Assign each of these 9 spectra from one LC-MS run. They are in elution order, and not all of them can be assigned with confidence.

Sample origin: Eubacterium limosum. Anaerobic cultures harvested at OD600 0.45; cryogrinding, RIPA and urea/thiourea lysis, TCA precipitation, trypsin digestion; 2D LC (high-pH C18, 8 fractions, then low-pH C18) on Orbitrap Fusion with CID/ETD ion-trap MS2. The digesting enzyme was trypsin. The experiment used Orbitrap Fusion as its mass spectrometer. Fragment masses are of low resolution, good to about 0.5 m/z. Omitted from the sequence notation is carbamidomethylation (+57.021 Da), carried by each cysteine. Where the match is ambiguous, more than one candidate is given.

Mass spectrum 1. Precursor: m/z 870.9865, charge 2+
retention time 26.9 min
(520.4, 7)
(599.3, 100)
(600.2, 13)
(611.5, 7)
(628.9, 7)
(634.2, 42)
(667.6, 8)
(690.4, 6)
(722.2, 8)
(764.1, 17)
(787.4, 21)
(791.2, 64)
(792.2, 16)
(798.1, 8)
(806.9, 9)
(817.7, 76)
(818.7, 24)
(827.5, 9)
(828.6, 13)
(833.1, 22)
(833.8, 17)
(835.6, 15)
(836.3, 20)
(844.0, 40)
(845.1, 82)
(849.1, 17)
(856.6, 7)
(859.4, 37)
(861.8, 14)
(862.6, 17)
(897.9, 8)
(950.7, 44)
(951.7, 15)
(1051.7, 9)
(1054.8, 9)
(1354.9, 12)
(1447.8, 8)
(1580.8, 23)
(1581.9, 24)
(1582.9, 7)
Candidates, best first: none found

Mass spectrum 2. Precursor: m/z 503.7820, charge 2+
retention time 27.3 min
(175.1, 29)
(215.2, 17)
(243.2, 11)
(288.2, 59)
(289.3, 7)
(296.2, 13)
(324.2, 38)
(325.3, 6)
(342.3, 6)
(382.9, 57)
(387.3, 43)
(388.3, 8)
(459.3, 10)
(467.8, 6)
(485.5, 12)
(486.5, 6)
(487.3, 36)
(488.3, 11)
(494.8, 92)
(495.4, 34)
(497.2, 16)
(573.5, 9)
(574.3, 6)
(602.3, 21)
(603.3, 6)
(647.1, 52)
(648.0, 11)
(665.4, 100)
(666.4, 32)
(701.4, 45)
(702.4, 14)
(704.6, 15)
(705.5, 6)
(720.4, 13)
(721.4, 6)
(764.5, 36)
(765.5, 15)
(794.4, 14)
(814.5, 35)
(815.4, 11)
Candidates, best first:
* EIVYDVIR (prob. 80%)
* none of these (prob. 20%)
Assigned peaks: 175.1 [y1], 215.2 [a2], 243.2 [b2], 288.2 [y2], 324.2 [b3-H2O], 342.3 [b3], 382.9 [y6^2], 387.3 [y3], 388.3 [y3 M+1], 487.3 [b4-H2O], 488.3 [b4-H2O M+1], 494.8 [precursor-H2O^2], 602.3 [b5-H2O], 665.4 [y5], 666.4 [y5 M+1], 701.4 [b6-H2O], 702.4 [b6-H2O M+1], 764.5 [y6], 765.5 [y6 M+1], 814.5 [b7-H2O], 815.4 [b7-H2O M+1]

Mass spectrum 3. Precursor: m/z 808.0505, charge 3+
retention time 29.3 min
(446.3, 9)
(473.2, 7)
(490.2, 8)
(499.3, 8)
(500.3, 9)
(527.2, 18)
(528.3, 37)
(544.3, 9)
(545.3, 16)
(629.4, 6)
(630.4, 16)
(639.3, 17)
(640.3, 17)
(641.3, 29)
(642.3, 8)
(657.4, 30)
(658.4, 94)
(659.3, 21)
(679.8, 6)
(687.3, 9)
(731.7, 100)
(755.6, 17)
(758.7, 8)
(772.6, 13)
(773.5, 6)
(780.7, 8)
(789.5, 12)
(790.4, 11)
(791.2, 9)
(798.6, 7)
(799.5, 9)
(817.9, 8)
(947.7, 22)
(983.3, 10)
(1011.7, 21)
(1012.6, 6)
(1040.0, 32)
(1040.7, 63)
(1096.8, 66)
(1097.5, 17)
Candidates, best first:
* VMIGGACVDDGVTHLSVGADYGTK (prob. 90%)
Assigned peaks: 629.4 [b13-H2O^2], 731.7 [y22^3], 817.9 [y16^2], 947.7 [y18^2], 983.3 [y19^2], 1011.7 [y20^2], 1040.0 [y21^2], 1096.8 [y22^2]

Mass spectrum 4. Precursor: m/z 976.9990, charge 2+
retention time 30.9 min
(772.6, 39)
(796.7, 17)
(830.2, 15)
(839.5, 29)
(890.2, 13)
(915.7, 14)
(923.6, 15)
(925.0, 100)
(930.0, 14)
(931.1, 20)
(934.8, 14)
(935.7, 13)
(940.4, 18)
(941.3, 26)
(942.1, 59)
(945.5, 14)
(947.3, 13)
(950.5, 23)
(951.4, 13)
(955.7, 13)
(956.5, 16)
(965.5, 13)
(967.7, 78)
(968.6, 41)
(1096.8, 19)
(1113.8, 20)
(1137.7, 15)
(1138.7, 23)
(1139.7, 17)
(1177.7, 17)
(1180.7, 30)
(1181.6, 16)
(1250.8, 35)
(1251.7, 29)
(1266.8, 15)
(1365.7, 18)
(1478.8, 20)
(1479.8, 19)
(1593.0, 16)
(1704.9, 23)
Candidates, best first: no peptide assigned

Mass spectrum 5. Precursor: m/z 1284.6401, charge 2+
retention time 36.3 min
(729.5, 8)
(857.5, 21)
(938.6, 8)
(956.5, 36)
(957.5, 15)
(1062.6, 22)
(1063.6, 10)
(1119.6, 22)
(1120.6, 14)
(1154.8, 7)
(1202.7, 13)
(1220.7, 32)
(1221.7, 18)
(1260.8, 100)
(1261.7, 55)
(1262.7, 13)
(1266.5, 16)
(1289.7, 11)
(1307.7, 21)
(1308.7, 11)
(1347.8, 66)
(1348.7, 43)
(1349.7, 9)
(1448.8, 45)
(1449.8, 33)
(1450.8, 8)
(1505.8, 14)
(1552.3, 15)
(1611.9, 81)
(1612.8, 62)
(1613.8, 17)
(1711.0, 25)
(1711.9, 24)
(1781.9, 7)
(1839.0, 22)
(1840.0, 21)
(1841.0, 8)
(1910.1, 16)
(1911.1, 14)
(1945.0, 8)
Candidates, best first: unassigned

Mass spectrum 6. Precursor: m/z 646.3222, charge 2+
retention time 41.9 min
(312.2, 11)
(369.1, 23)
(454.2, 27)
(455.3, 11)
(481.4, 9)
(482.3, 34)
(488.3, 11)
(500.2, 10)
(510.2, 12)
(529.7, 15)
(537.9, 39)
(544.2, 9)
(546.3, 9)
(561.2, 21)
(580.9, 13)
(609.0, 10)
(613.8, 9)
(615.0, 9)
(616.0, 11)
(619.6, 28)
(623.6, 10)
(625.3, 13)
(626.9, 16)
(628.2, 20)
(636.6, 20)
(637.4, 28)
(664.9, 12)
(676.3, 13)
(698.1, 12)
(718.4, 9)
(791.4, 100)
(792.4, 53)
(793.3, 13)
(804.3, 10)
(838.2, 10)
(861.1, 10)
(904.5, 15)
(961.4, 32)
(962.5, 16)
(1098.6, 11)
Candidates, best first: no peptide assigned

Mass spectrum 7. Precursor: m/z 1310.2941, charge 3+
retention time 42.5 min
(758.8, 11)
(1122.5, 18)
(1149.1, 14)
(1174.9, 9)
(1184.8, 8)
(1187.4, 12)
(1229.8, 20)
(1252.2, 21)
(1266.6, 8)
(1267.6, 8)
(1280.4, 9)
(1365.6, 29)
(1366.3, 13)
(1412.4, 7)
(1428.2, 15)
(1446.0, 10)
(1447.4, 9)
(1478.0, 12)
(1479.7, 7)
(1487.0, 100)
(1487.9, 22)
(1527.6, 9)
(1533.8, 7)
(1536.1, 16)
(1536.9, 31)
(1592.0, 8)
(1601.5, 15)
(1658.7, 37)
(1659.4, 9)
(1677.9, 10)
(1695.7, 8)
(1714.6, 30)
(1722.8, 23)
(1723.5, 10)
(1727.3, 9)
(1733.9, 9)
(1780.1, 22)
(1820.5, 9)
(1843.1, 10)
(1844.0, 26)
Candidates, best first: none found

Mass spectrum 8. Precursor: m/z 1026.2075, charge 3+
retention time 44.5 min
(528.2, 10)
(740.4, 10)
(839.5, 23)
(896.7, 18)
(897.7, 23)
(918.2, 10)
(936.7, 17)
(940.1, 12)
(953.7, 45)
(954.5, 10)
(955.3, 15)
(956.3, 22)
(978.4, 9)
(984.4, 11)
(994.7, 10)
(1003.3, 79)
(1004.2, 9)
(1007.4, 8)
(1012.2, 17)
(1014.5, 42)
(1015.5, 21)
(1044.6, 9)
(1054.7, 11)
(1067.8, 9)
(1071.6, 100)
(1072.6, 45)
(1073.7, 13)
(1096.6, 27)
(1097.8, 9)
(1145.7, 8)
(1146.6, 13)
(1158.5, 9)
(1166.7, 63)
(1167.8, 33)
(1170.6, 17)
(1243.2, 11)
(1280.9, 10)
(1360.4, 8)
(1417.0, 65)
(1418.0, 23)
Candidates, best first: no peptide assigned

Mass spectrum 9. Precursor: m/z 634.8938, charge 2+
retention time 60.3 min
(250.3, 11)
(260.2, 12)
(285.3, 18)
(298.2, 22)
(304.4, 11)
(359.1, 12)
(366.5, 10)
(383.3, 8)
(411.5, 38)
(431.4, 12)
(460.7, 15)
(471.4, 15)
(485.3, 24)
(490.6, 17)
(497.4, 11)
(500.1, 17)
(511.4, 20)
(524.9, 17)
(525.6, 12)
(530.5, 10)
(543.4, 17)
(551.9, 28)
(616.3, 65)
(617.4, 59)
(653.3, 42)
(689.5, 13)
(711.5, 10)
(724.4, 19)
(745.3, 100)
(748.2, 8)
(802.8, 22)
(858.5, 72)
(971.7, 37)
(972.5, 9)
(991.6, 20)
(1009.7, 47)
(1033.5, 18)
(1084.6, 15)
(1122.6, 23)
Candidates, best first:
* LPLSLRGTRQK (prob. 30%)
* none of these (prob. 70%)
Assigned peaks: 383.3 [a4], 411.5 [b4], 431.4 [y3], 745.3 [y6], 858.5 [y7], 1122.6 [b10]